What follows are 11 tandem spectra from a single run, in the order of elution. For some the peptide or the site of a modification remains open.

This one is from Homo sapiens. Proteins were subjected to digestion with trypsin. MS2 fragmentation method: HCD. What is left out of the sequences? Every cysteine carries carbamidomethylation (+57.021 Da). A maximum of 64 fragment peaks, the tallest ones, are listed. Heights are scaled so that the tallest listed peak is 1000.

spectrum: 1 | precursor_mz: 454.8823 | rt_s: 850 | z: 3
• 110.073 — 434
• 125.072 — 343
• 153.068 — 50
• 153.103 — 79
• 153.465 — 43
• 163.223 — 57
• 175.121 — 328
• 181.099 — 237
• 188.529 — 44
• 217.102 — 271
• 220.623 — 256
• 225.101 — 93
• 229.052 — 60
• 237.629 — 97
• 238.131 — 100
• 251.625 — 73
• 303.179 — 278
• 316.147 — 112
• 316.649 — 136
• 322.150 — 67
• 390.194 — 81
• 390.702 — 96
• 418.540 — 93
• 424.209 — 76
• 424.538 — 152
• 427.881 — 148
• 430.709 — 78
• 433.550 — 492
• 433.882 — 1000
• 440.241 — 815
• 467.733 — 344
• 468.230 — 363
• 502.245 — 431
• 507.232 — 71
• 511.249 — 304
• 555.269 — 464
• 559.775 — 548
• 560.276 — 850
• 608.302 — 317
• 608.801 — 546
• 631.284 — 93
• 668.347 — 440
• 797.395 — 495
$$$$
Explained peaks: immonium H 110.073, y1 175.121, b2-CH4SO 181.099, a2 217.102, y3 2+ 220.623, internal SH 225.101, y2 303.179, y6-H2O 2+ 390.194, parent-CH4SO 3+ 433.550, y3 440.241, y7 2+ 467.733, y7 2+ 13C 468.230, y8-H2O 2+ 502.245, y8 2+ 511.249, y4 555.269, y9 2+ 559.775, y10 2+ 608.302, b6-CH4SO 631.284, y5 668.347, y6 797.395
Leading candidate: M(+15.99)PPSHELDHQR
Certainty: 99%
Other candidates: none
Mods: oxidation on M1
Monoisotopic mass: 1361.6146 Da
Intensity explained: 62%
Source protein: Rho GTPase-activating protein 8 (ARHGAP8, P85298)

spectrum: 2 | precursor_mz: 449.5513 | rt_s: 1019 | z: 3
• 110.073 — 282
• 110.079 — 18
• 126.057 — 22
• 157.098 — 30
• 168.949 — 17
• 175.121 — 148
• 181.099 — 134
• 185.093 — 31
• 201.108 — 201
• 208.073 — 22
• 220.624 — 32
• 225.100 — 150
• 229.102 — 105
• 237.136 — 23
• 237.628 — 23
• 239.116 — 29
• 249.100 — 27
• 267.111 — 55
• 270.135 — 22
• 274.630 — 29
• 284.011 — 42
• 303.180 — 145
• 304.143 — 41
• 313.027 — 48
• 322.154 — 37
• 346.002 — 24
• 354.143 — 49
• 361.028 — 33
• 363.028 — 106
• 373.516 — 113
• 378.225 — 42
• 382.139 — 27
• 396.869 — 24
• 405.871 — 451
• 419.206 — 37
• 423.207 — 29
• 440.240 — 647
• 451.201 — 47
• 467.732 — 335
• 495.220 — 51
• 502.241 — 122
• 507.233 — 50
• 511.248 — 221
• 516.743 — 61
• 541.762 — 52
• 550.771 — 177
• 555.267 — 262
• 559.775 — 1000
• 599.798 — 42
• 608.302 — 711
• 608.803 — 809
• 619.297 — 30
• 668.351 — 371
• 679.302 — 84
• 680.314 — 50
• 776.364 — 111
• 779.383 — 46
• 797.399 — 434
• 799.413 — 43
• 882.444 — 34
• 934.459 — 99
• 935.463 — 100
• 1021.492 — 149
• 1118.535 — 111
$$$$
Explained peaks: immonium H 110.073, internal PS-CO 157.098, y1 175.121, internal PS 185.093, a2 201.108, y3 2+ 220.624, internal SH 225.100, b2 229.102, internal HE-CO 239.116, internal HE-H2O 249.100, internal HE 267.111, y2 303.180, internal PSH-H2O 304.143, internal PSH 322.154, internal SHE 354.143, y9 3+ 373.516, y10 3+ 405.871, internal PPSH 419.206, y3 440.240, internal PSHE 451.201, y7 2+ 467.732, internal HELD 495.220, y8-H2O 2+ 502.241, y8 2+ 511.248, y9-H2O 2+ 550.771, y4 555.267, y9 2+ 559.775, y10 2+ 608.302, y10 2+ 13C 608.803, y5 668.351, y6-H2O 779.383, y6 797.399, y7 934.459, y7 13C 935.463, y8 1021.492, y9 1118.535
Leading candidate: MPPSHELDHQR
Certainty: 99%
Other candidates: none
Mods: none
Monoisotopic mass: 1345.6197 Da
Intensity explained: 86%
Source protein: Rho GTPase-activating protein 8 (ARHGAP8, P85298)

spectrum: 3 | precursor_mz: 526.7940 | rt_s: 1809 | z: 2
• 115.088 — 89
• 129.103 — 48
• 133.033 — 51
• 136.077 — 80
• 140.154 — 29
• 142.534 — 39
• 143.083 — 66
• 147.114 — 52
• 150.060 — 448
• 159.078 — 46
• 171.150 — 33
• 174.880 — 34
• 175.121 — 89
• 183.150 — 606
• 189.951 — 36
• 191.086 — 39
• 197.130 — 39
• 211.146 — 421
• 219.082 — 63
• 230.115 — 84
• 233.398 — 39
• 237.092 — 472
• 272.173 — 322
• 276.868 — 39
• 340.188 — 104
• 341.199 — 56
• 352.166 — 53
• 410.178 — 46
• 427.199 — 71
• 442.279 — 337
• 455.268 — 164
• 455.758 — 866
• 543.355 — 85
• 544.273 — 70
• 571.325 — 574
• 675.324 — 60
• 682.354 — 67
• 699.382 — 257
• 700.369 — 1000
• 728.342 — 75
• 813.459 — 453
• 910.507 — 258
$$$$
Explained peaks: a2 115.088, b2 143.083, y1 175.121, internal PL-CO 183.150, internal VP 197.130, internal PL 211.146, y2 272.173, internal PLQ(+0.98) 340.188, y4 442.279, y8 2+ 455.758, y5 571.325, y6 700.369, y7 813.459, y8 910.507
Leading candidate: AAPLQ(+0.98)EAVPR
Certainty: 99%
Other candidates: none
Mods: deamidation on Q5
Monoisotopic mass: 1051.5662 Da
Intensity explained: 66%
Source protein: Rho GTPase-activating protein 8 (ARHGAP8, P85298)

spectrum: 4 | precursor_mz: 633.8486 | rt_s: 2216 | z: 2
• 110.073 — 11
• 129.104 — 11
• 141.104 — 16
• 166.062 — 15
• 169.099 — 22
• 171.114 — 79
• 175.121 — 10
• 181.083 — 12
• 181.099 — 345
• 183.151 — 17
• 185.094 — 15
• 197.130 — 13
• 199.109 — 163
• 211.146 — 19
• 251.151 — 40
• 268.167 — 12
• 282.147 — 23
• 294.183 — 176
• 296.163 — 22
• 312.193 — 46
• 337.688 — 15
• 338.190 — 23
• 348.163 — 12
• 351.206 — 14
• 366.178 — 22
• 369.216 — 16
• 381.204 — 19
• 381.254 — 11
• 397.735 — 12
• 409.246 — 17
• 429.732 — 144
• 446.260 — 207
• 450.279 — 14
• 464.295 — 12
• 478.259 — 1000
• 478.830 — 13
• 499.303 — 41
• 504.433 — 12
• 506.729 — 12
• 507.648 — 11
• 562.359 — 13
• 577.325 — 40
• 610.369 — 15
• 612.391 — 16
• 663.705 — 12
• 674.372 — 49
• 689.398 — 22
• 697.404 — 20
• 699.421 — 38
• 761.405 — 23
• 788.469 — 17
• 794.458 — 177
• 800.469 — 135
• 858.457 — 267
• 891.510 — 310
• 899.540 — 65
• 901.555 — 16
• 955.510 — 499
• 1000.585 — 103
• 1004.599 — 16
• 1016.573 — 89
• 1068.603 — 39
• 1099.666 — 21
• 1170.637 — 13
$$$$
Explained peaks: a2 171.114, y1 175.121, b2-H2O 181.099, internal LP-CO 183.151, internal PS 185.094, b2 199.109, internal LP 211.146, internal PPS 282.147, b3-H2O 294.183, b3 312.193, y6 2+ 337.688, y7 2+ 381.204, a4 381.254, y8-CH4SO 2+ 397.735, b4 409.246, y8 2+ 429.732, y9-CH4SO 2+ 446.260, y9 2+ 478.259, y5 577.325, y6-CH4SO 610.369, y6 674.372, y7-CH4SO 697.404, y7 761.405, y8-CH4SO 794.458, y8 858.457, y9-CH4SO 891.510, y9 955.510, y10-CH4SO 1004.599, y10 1068.603
Leading candidate: PTLPPSPLM(+15.99)AAR
Certainty: 90%
Other candidates: none
Mods: oxidation on M9
Monoisotopic mass: 1265.6802 Da
Intensity explained: 80%
Source protein: Rho GTPase-activating protein 8 (ARHGAP8, P85298)

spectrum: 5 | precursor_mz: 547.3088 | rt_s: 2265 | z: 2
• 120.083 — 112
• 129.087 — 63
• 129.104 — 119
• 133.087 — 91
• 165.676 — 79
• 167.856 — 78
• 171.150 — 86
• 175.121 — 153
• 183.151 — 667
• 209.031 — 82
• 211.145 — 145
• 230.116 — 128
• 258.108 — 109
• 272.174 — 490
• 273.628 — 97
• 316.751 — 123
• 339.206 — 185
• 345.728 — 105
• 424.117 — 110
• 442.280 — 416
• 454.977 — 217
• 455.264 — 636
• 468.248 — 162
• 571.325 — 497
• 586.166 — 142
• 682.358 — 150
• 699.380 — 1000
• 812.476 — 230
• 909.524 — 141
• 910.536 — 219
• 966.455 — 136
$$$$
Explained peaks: y1 175.121, internal PL-CO 183.151, internal PL 211.145, internal QE-CO 230.116, internal QE 258.108, y2 272.174, internal PLQ 339.206, y4 442.280, y8 2+ 455.264, internal PLQE 468.248, y5 571.325, y6-NH3 682.358, y6 699.380, y7 812.476, y8 909.524
Leading candidate: (+42.01)-AAPLQEAVPR
Certainty: 99%
Other candidates: none
Mods: acetylation on the N-terminus
Monoisotopic mass: 1092.5928 Da
Intensity explained: 73%
Source protein: Rho GTPase-activating protein 8 (ARHGAP8, P85298)

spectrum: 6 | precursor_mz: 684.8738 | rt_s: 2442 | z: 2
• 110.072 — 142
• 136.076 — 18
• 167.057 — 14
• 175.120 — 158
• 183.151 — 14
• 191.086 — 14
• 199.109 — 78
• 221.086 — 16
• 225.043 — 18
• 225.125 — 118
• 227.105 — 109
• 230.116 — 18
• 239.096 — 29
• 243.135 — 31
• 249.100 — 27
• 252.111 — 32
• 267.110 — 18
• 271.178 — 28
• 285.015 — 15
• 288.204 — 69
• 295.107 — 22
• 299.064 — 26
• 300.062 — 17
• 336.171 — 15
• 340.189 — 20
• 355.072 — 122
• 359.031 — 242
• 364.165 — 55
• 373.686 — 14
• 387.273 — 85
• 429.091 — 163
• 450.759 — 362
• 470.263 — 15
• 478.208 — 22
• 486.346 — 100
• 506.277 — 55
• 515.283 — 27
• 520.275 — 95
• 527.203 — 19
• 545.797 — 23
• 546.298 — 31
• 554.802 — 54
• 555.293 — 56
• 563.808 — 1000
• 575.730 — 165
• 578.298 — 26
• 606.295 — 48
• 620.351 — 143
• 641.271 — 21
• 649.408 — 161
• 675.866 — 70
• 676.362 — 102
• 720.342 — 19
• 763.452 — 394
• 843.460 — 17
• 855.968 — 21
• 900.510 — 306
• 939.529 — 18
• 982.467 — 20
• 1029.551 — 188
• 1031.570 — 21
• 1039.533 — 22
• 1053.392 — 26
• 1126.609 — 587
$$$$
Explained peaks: immonium H 110.072, immonium Y 136.076, y1 175.120, internal PE-CO 199.109, b2-H2O 225.125, internal PE 227.105, b2 243.135, internal EH-H2O 249.100, internal HN 252.111, internal EH 267.110, y2-NH3 271.178, y2 288.204, b3 340.189, internal PEH 364.165, y3 387.273, y7 2+ 450.759, internal PEHN 478.208, y4 486.346, y8-H2O 2+ 506.277, y8 2+ 515.283, y9-H2O 2+ 554.802, y9-NH3 2+ 555.293, y9 2+ 563.808, a5 578.298, b5 606.295, y10 2+ 620.351, internal PEHNY 641.271, y5 649.408, parent-H2O 2+ 675.866, parent-NH3 2+ 676.362, b6 720.342, y6 763.452, y7 900.510, b8 982.467, y8 1029.551, y9 1126.609
Leading candidate: (+42.01)-SLPEHNYVVLR
Certainty: 99%
Other candidates: none
Mods: acetylation on the N-terminus
Monoisotopic mass: 1367.7197 Da
Intensity explained: 79%
Source protein: Rho GTPase-activating protein 8 (ARHGAP8, P85298)

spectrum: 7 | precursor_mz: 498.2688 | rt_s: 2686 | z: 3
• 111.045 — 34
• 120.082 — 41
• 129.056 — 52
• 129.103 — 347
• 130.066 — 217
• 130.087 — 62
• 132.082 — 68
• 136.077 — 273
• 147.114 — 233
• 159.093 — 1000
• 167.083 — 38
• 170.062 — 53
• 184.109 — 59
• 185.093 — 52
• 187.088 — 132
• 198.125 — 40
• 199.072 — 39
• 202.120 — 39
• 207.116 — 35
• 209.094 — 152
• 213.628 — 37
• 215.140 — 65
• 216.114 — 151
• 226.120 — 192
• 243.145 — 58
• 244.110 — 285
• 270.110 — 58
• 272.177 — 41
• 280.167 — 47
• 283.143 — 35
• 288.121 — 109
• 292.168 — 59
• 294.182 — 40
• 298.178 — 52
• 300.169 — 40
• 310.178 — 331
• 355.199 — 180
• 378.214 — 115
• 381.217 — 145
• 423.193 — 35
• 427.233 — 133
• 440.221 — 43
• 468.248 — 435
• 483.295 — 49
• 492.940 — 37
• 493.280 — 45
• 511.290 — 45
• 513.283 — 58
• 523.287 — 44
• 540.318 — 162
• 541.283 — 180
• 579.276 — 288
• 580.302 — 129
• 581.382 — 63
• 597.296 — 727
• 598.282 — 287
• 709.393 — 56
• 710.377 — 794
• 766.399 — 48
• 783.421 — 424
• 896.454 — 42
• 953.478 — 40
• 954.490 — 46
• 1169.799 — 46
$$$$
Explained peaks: y1-H2O 129.103, y1-NH3 130.087, immonium Y 136.077, y1 147.114, immonium W 159.093, internal PS-H2O 167.083, internal PS 185.093, internal GW-CO 216.114, b2-NH3 226.120, b2 243.145, internal GW 244.110, internal Q(+0.98)SA-H2O 270.110, internal PSL-H2O 280.167, internal Q(+0.98)SA 288.121, y2-H2O 292.168, internal PSL 298.178, y2 310.178, internal PSLG 355.199, y3 381.217, b4 427.233, y7-NH3 2+ 440.221, y4 468.248, b9 2+ 513.283, b5-NH3 523.287, b5 540.318, internal PSLGW 541.283, y5-H2O 579.276, y5 597.296, y6 710.377, b7-NH3 766.399, b7 783.421, y7 896.454, y8 953.478
Leading candidate: NKPSLGWLQ(+0.98)SAYK
Certainty: 99%
Other candidates: none
Mods: deamidation on Q9
Monoisotopic mass: 1491.7722 Da
Intensity explained: 77%
Source protein: Rho GTPase-activating protein 8 (ARHGAP8, P85298)

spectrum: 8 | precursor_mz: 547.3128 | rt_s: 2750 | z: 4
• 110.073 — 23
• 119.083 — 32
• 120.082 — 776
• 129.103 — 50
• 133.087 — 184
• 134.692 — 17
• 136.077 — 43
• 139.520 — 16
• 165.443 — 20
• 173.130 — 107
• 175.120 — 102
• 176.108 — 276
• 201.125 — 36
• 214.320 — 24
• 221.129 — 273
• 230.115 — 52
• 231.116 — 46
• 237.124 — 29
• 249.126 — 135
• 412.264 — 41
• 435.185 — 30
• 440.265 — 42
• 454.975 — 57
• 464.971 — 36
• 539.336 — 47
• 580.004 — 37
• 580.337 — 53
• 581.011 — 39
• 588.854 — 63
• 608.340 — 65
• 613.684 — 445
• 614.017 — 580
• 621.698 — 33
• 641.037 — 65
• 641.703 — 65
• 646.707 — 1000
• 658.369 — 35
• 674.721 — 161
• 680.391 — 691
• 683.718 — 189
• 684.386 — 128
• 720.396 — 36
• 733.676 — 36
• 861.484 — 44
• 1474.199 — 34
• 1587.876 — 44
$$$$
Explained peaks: immonium F 120.082, immonium Y 136.077, internal TV-CO 173.130, y1 175.120, internal TV 201.125, a2 221.129, b2-H2O 231.116, b2 249.126, y14 3+ 580.004, y10-NH3 2+ 580.337, y10 2+ 588.854, y15 3+ 613.684, y15 3+ 13C 614.017, y16 3+ 646.707, y17 3+ 680.391
Leading candidate: FTVTYLREKGLRTEGLFR
Certainty: 90%
Other candidates: none
Mods: none
Monoisotopic mass: 2185.2008 Da
Intensity explained: 69%
Source protein: Rho GTPase-activating protein 8 (ARHGAP8, P85298)

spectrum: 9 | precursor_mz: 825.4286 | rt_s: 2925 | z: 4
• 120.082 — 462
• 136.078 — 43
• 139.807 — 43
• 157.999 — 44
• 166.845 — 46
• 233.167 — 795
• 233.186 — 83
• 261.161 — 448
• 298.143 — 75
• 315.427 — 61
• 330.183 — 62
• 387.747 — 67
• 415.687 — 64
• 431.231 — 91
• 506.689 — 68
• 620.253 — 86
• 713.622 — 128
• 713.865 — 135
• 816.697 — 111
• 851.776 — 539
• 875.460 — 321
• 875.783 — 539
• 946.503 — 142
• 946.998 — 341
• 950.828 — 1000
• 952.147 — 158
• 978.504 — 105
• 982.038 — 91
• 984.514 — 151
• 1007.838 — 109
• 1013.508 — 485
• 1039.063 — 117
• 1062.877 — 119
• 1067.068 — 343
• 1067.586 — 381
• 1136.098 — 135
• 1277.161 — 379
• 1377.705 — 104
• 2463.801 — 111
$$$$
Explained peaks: immonium F 120.082, a2 233.167, b2 261.161, internal PEA 298.143, b3-H2O 330.183, b4-H2O 431.231, y24 3+ 851.776, y25 3+ 875.460, y17 2+ 946.503, y27 3+ 950.828, y28 3+ 984.514, y29 3+ 1013.508, y20 2+ 1067.068, y24 2+ 1277.161
Leading candidate: IFSTPEAPGEHGLAPWEQGSRAAPLQEAVPR
Certainty: 60%
Other candidates: another sequence or form, 40%

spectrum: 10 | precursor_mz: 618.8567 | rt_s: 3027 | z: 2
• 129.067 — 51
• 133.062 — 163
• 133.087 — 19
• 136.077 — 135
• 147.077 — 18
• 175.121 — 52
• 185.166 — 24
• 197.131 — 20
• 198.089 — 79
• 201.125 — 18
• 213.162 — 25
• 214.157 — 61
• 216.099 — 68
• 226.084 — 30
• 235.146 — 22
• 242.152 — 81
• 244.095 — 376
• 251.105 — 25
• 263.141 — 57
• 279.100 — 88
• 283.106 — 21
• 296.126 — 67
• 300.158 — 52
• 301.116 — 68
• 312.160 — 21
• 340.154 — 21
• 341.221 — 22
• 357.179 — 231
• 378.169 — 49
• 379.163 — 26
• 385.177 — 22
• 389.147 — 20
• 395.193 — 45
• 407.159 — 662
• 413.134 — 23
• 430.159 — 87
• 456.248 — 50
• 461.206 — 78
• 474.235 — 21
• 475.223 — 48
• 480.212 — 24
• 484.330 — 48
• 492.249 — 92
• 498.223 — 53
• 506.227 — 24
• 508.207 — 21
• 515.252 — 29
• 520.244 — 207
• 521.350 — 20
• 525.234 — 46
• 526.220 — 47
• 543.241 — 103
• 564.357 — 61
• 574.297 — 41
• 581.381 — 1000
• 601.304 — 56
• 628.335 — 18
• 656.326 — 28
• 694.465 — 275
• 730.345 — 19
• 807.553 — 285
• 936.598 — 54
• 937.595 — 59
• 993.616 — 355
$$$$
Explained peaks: y1 175.121, internal VL-CO 185.166, internal PV 197.131, internal VL 213.162, a2 216.099, b2-H2O 226.084, b2 244.095, b3-H2O 283.106, internal GEL 300.158, b3 301.116, b4-NH3 413.134, b4 430.159, y4 484.330, a5 515.252, b5-H2O 525.234, b5-NH3 526.220, b5 543.241, y5-NH3 564.357, y5 581.381, a6 628.335, b6 656.326, y6 694.465, y7 807.553, y8 936.598, y8 13C 937.595, y9 993.616
Leading candidate: NQ(+0.98)GELIPPVLR
Certainty: 60%
Other candidates: N(+0.98)QGELIPPVLR, 35%
Same sequence; the site is what is uncertain.
Source protein: Rho GTPase-activating protein 8 (ARHGAP8, P85298)

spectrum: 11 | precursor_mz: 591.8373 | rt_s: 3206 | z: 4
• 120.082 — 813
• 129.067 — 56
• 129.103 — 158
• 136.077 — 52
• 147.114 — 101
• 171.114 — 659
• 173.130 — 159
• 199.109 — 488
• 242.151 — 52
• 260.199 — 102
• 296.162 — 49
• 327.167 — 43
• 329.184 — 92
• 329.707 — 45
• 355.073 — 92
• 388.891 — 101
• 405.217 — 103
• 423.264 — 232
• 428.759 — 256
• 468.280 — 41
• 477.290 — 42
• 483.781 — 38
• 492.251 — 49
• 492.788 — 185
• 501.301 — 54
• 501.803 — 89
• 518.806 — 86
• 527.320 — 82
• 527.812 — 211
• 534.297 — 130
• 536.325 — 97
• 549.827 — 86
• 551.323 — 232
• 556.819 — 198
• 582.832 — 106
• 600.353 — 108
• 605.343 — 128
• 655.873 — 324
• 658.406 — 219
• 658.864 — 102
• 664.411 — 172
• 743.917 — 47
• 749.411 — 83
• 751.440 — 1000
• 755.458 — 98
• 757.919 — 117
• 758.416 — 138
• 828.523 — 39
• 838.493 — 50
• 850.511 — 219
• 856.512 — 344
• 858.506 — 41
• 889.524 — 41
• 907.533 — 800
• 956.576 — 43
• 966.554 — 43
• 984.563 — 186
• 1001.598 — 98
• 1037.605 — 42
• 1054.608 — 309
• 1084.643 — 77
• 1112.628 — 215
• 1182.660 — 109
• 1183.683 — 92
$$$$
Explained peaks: immonium F 120.082, y1-H2O 129.103, immonium Y 136.077, y1 147.114, a2 171.114, b2 199.109, internal LQ 242.151, y2 260.199, b3 296.162, internal PTQ 327.167, internal SLQ 329.184, internal LQY 405.217, y3 423.264, b8 2+ 428.759, b9-H2O 2+ 468.280, b9 2+ 477.290, internal SLQY 492.251, b10-H2O 2+ 518.806, b10 2+ 527.812, y4-NH3 534.297, y4 551.323, b11-H2O 2+ 582.832, b12 2+ 655.873, internal PPRPPL 658.406, y5 664.411, b14-NH3 2+ 749.411, y6 751.440, b14 2+ 757.919, b14 2+ 13C 758.416, b8-H2O 838.493, y7 850.511, b8 856.512, y8-H2O 889.524, y8 907.533, b10 1054.608, b11 1182.660
Leading candidate: TPPPRPPLPTQQFGVSLQYLK
Certainty: 99%
Other candidates: none
Mods: none
Monoisotopic mass: 2363.3002 Da
Intensity explained: 75%
Source protein: Rho GTPase-activating protein 8 (ARHGAP8, P85298)